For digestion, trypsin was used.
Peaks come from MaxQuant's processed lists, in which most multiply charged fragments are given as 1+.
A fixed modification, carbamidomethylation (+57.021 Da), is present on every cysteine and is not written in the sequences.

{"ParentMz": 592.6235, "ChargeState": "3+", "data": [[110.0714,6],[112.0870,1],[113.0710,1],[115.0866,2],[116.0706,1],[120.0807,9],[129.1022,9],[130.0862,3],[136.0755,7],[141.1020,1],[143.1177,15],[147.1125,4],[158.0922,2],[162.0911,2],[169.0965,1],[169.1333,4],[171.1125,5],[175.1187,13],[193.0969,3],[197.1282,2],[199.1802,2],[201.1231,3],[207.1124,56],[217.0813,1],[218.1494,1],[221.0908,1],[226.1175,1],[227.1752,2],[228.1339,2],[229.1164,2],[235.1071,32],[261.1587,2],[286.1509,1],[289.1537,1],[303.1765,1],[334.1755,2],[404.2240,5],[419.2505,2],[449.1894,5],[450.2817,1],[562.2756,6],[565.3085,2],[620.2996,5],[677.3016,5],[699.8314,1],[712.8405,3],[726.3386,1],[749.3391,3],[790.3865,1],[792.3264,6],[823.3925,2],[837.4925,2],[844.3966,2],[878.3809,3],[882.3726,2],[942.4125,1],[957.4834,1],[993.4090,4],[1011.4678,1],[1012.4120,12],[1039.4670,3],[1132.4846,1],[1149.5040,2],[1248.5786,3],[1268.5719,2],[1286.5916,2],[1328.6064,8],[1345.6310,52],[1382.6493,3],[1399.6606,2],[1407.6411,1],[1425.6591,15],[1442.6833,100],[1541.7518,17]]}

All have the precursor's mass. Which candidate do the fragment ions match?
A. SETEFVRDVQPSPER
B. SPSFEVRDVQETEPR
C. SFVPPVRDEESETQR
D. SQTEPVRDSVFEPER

C
The matched b and y ions number 2 for A, 1 for B, 14 for C and 1 for D.

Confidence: very high
Peak annotations: 175.1187 is y1, 303.1765 is y2, 404.2240 is y3, 620.2996 is y5, 749.3391 is y6, 878.3809 is y7, 993.4090 is y8, 1149.5040 is y9, 1248.5786 is y10, 1345.6310 is y11, 1442.6833 is y12, 1541.7518 is y13, 235.1071 is b2, 334.1755 is b3, 158.0922 is y1-NH3, 286.1509 is y2-NH3, 1132.4846 is y9-NH3, 1328.6064 is y11-NH3, 1425.6591 is y12-NH3, 712.8405 is y12-H2O(2+), 207.1124 is a2, 169.1333 is internal VP-CO, 197.1282 is internal VP, 217.0813 is internal ES, 450.2817 is internal PPVR, 565.3085 is internal PPVRD, 726.3386 is internal PVRDEE, 112.0870 is immonium R-NH3, 120.0807 is immonium F